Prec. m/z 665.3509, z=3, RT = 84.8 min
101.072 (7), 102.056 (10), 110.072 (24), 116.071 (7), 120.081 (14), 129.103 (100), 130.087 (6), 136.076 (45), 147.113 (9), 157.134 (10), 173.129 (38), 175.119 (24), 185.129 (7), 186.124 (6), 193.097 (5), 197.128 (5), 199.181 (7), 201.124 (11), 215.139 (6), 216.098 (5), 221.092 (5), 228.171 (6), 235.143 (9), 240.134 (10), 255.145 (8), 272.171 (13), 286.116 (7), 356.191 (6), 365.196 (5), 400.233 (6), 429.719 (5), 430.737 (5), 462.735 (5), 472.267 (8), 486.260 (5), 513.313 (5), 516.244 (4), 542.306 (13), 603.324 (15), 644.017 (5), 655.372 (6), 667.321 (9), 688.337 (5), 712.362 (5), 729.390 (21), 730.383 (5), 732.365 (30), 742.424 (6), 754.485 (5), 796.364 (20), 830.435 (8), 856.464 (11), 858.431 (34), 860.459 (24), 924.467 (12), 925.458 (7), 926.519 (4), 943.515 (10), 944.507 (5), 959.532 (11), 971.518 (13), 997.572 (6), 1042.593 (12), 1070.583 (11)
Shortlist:
1. RKEVTDEIVKEFM[+15.9949]TPR, 99%
Explained intensity: 45%; Cleavages seen: 9 of 15; Source protein: Tryptophan--tRNA ligase, cytoplasmic (WARS1, P23381); Location: 449-464; Precursor neutral mass: 1993.031 Da; Order taken from the database: R1-V4, T5-D6, F12-T14
Matched peaks:
101.072 7 none
102.056 10 imm(E)
110.072 24 none
116.071 7 none
120.081 14 imm(F)
129.103 100 none
130.087 6 none
136.076 45 none
147.113 9 none
157.134 10 none
173.129 38 none
175.119 24 y1
185.129 7 none
186.124 6 none
193.097 5 none
197.128 5 none
199.181 7 none
201.124 11 none
215.139 6 none
216.098 5 none
221.092 5 none
228.171 6 none
235.143 9 none
240.134 10 none
255.145 8 y2-NH3
272.171 13 y2
286.116 7 none
356.191 6 y3-NH3
365.196 5 b6++
400.233 6 none
429.719 5 b7++
430.737 5 y7-CH4SO++
462.735 5 y7++
472.267 8 none
486.260 5 b8++
513.313 5 b4
516.244 4 none
542.306 13 none
603.324 15 y5-CH4SO
644.017 5 parent-CH4SO+++
655.372 6 none
667.321 9 y5
688.337 5 none
712.362 5 b6-NH3
729.390 21 b6
730.383 5 none
732.365 30 y12-H2O++
742.424 6 none
754.485 5 none
796.364 20 y6
830.435 8 a7
856.464 11 none
858.431 34 b7
860.459 24 y7-CH4SO
924.467 12 y7
925.458 7 none
926.519 4 none
943.515 10 a8
944.507 5 none
959.532 11 y8-CH4SO
971.518 13 b8
997.572 6 none
1042.593 12 a9
1070.583 11 b9

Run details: The sample analysed here came from Homo sapiens. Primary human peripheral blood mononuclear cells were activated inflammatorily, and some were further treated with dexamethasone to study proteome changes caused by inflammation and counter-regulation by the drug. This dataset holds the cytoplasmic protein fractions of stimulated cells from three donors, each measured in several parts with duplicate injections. Sample details: material: peripheral blood mononuclear cells; treatment: inflammatory stimulation; extract: cytoplasmic protein fraction; method: Q Exactive, shotgun LC-MS/MS. The digest was prepared with trypsin. Fragmentation was done with HCD.